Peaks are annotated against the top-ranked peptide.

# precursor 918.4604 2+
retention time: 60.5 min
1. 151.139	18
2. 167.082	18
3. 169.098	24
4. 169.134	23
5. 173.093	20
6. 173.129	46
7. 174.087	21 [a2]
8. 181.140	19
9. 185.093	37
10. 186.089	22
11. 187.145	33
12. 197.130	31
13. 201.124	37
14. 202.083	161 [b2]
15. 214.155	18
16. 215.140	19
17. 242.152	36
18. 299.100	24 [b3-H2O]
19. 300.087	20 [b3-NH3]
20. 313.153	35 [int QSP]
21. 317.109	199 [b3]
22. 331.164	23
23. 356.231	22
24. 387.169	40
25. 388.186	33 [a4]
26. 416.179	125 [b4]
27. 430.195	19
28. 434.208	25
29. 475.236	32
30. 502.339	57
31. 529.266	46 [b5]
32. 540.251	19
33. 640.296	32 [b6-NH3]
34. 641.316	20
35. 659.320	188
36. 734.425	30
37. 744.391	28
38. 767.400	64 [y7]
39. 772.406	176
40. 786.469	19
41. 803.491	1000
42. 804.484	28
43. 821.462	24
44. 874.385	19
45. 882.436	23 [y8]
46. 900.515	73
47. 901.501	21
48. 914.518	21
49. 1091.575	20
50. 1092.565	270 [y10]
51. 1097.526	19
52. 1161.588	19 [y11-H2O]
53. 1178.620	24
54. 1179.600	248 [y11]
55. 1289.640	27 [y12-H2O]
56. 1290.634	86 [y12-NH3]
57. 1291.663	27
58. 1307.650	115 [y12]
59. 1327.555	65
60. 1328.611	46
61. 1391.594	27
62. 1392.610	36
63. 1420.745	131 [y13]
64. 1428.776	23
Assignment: NSDVLQSPLDSAAR[Label:13C(6)]DEL - confident
Formula: C69[13C]6H124N22O31 | Backbone bonds with an ion: 8 of 16 | Species: Homo sapiens | Observed mass: 1834.906 Da

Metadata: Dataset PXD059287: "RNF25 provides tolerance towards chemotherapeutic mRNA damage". Source species: Homo sapiens. Sample conditions: strain: HAP1; material: cells; dose: 5 µM; time: 4 hours; extract: diGly (ubiquitin remnant) peptide enrichment. Proteolysis: trypsin. Instrument: Q Exactive Plus (fragmentation by HCD).